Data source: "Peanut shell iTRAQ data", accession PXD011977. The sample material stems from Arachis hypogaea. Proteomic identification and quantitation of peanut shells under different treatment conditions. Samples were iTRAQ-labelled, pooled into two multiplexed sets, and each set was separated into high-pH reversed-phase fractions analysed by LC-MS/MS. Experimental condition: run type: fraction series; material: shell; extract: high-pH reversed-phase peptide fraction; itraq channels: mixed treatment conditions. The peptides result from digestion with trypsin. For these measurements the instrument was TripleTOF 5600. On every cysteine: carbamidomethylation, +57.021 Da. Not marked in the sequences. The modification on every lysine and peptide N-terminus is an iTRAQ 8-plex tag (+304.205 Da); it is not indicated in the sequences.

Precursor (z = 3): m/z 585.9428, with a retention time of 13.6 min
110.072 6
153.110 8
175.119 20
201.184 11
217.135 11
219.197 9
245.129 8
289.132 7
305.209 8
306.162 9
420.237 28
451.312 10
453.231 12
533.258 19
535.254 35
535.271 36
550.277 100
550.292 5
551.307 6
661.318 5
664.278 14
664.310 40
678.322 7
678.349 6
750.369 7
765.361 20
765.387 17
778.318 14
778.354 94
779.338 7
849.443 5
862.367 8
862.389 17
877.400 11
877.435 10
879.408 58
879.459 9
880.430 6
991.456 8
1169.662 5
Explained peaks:
| m/z | ion |
|---|---|
| 550.277 | y4 |
| 778.354 | b4 |
| 879.408 | y7 |
| 664.310 | b3 |
| 535.271 | b2 |
| 420.237 | b1 |
| 765.361 | y6 |
| 175.119 | y1 |
| 533.258 | y4-NH3 |
| 862.389 | y7-NH3 |
| 453.231 | y3 |
| 217.135 | internal-PF-CO |
| 877.435 | b5 |
| 306.162 | y2 |
| 991.456 | b6 |
| 245.129 | internal-PF |
| 289.132 | y2-NH3 |
| 678.349 | y5 |
| 661.318 | y5-NH3 |
ID: DDENVNSQPFMR
P(correct): 0.99
PTMs: only the fixed ones
Matched intensity: 71%
Bonds covered: 11 of 11